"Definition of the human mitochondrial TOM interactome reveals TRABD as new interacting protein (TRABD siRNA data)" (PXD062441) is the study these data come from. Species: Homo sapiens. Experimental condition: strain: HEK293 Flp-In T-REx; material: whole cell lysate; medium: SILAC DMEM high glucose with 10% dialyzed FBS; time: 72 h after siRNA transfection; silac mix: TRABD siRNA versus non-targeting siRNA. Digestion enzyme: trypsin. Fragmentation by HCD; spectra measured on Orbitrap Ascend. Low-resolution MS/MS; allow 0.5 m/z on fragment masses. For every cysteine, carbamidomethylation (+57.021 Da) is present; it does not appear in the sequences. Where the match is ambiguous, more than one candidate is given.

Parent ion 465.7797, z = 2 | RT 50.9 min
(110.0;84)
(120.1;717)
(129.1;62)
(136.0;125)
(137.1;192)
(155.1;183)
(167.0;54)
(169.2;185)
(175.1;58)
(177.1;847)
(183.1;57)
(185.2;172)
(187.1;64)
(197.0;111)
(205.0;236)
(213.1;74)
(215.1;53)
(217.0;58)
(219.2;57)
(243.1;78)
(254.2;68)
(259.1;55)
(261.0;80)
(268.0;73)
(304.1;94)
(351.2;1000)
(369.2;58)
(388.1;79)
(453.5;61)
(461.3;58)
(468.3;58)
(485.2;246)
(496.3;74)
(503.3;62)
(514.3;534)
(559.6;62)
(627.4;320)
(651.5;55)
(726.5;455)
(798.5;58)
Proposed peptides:
- GFVLYPVK(+8.01) (99%)
PTMs: a heavy SILAC label on K8
Elemental formula: C41[13C]6H71N7[15N]2O10
Monoisotopic mass: 929.5466 Da
Precursor error: -1.9 ppm
Protein match: DNA-directed RNA polymerase II subunit RPB7 (POLR2G, P62487)
Protein positions: 64-71
Fragment assignments:
120.1  imm. F
136.0  imm. Y
137.1  y1-18
155.1  y1
177.1  a2
187.1  b2-18
205.0  b2
254.2  y2
304.1  b3
351.2  y3
496.3  y4-18
514.3  y4
627.4  y5
726.5  y6